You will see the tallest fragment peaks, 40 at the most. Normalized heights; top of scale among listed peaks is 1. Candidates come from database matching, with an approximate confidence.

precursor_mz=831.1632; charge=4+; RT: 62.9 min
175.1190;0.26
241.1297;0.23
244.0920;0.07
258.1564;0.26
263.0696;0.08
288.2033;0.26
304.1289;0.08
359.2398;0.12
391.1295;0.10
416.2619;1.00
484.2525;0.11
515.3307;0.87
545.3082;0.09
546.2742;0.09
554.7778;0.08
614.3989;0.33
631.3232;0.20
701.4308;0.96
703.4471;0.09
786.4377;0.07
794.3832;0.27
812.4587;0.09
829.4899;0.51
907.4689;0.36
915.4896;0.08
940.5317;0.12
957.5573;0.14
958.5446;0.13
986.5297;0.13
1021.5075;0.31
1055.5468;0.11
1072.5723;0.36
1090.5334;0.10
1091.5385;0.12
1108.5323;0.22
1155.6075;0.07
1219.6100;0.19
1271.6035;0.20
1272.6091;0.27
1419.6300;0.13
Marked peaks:
175.1190  y1+
288.2033  y2+
359.2398  y3+
416.2619  y4+
515.3307  y5+
614.3989  y6+
701.4308  y7+
829.4899  y8+
957.5573  y9+
1072.5723  y10+
812.4587  y8-NH3+
1055.5468  y10-NH3+
244.0920  internal-DQ
258.1564  internal-RT
484.2525  internal-TRPE
Putative peptide: VVQYSDRTRPEFYLNSYMDQQSVVGAIR
Estimated confidence: very likely
Mods: none; Theoretical neutral mass: 3320.6248 Da; Error: -0.3 ppm; Intensity explained: 59%; Cleavages seen: 10 of 27; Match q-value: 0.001; Source protein: Collagen alpha-3(VI) chain (COL6A3, E1BB91); Location: 1068-1095; Species: Bos taurus; Measured neutral mass: 3320.624 Da; Stretches of unproven order: V1-M18

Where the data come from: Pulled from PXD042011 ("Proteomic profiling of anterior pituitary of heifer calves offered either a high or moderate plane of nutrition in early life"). The sample was obtained from Bos taurus. Recorded for this sample: material: anterior pituitary; time: 21 weeks of age. Digestion: trypsin. Spectra were acquired by HCD fragmentation; the instrument was Q Exactive HF.